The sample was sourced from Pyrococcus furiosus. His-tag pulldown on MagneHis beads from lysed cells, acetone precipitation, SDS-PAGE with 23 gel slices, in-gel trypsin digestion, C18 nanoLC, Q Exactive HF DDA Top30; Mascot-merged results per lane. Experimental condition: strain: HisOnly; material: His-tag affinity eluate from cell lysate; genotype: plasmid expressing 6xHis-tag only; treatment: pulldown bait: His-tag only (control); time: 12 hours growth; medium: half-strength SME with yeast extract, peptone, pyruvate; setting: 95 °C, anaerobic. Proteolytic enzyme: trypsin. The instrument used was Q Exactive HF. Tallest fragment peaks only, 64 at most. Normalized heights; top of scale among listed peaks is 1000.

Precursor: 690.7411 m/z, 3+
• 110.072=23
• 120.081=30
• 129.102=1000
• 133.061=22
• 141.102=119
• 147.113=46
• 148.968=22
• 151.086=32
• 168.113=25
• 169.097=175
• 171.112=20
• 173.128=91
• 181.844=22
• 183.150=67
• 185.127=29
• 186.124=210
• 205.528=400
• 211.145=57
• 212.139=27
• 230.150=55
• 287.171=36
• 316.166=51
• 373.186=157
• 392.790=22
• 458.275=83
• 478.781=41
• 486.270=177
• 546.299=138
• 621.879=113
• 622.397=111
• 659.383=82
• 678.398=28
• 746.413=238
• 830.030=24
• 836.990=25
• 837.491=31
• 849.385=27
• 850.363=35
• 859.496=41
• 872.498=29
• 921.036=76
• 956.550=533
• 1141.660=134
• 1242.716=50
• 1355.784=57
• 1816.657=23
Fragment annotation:
mz,ion
546.299,y6
659.383,y7 +I
746.413,y8 +S
859.496,y9 +L
956.550,y10 +P
478.781,y10^2+
1141.660,y12 +GK
1242.716,y13 +T
1355.784,y14 +I
678.398,y14^2+
836.990,y17^2+ +FGI
872.498,y18^2+ +A
921.036,y19^2+ +P
230.150,b2 +KT
212.139,b2-18
287.171,int(TGK)
316.166,int(PAF)
373.186,int(PAFG)
486.270,int(PAFGI)
120.081,imm. F
837.491,y17^2+ isotope
Putative peptide: KTPAFGIITGKPLSIGGSLGR
Confidence: 99%
Competing matches: none close
Chemical formula: C94H160N26O26
Calculated monoisotopic mass: 2069.1997 Da
Error: +0.8 ppm
Matched intensity: 42%
Neutral mass: 2069.201 Da
Stretches of unproven order: K1-T2, F5-I7, G10-K11, G16-R21